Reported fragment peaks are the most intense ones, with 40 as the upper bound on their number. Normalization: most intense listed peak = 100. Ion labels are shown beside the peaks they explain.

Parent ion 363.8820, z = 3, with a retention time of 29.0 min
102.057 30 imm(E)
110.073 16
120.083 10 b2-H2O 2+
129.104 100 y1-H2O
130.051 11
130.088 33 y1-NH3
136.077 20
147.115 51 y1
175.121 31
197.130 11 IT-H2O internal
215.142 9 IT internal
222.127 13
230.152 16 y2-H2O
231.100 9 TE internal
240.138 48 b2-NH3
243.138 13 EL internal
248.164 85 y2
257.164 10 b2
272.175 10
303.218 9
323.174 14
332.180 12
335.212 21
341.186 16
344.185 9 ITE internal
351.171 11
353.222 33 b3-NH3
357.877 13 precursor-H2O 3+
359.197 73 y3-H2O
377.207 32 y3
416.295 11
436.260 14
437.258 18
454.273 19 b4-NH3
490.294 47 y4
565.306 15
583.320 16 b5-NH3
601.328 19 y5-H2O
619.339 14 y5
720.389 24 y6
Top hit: QKITELETK (very strong, 99%)
Error: +15.1 ppm
Intensity explained: 75%
Cleavages seen: 7 of 8
From protein: Cell division protein ZapA (zapA, A0A2R8A1X7)
Location: 78-86
Stretches of unproven order: Q1-K2

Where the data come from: Sample conditions: material: bacterial cells; medium: meat simulation medium; time: exponential growth phase. Digestion enzyme: trypsin. Spectra were recorded on Q Exactive HF-X using HCD fragmentation.